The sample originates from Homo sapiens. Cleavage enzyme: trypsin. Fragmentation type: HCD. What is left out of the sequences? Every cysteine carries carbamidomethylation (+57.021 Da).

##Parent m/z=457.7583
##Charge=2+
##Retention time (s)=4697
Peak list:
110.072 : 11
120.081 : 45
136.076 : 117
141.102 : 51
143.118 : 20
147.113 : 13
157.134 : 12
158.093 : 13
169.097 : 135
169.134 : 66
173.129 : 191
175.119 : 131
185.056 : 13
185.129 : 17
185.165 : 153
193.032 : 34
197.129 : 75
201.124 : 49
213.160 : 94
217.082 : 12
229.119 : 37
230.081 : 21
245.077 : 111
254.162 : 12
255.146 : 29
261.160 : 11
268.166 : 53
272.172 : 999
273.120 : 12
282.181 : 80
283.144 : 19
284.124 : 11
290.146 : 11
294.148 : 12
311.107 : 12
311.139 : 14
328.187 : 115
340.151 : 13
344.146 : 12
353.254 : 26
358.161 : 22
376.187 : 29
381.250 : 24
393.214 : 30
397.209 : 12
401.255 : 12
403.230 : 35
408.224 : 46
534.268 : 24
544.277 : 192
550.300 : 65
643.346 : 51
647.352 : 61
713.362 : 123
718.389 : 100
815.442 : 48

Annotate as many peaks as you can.
175.119 y(1); 290.146 y(2); 403.230 y(3); 550.300 y(4); 647.352 y(5); 718.389 y(6); 815.442 y(7); 408.224 y(7)++; 197.129 b(2); 268.166 b(3); 158.093 y(1)-NH3; 273.120 y(2)-NH3; 169.134 a(2); 376.187 int FLD; 120.081 imm F

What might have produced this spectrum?
1. VPAPFLDR | very high

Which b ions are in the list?
b2 and b3.

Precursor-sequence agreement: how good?
m/z (calc) = 457.7584; error = -0.1 ppm.

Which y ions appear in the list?
y1, y2, y3, y4, y5, y6 and y7.

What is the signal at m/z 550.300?
That's y(4) at m/z 550.300, in other words the last 4 residues (FLDR), charge 1+.